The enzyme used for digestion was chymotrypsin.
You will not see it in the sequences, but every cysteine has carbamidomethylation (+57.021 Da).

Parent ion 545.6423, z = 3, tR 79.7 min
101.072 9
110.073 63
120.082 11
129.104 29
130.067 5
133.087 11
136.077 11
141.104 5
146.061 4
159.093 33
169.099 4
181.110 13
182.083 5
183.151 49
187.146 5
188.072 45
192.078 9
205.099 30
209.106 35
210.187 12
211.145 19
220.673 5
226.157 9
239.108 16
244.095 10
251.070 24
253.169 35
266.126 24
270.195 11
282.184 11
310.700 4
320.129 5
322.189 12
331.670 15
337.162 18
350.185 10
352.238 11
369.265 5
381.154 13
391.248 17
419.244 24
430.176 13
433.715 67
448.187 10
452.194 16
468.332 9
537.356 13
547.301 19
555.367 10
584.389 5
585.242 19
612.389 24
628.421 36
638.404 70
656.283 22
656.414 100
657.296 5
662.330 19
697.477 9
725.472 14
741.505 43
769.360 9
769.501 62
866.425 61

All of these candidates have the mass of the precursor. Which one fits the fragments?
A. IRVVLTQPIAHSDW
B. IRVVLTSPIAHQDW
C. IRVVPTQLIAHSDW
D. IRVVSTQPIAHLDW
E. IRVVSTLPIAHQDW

E

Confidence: 99%
Ions assigned:
m/z 205.099: y1
m/z 320.129: y2
m/z 448.187: y3
m/z 585.242: y4
m/z 656.283: y5
m/z 769.360: y6
m/z 866.425: y7
m/z 433.715: y7++
m/z 270.195: b2
m/z 369.265: b3
m/z 468.332: b4
m/z 555.367: b5
m/z 656.414: b6
m/z 769.501: b7
m/z 430.176: y3-H2O
m/z 253.169: b2-NH3
m/z 352.238: b3-NH3
m/z 226.157: b4-NH3++
m/z 537.356: b5-H2O
m/z 638.404: b6-H2O
m/z 628.421: a6
m/z 741.505: a7
m/z 181.110: internal AH-CO
m/z 183.151: internal LP-CO
m/z 209.106: internal AH
m/z 211.145: internal LP
m/z 244.095: internal QD
m/z 266.126: internal HQ
m/z 282.184: internal PIA
m/z 322.189: internal IAH
m/z 337.162: internal AHQ
m/z 381.154: internal HQD
m/z 419.244: internal PIAH
m/z 452.194: internal AHQD
m/z 547.301: internal PIAHQ
m/z 662.330: internal PIAHQD
m/z 101.072: Q immonium
m/z 110.073: H immonium
m/z 159.093: W immonium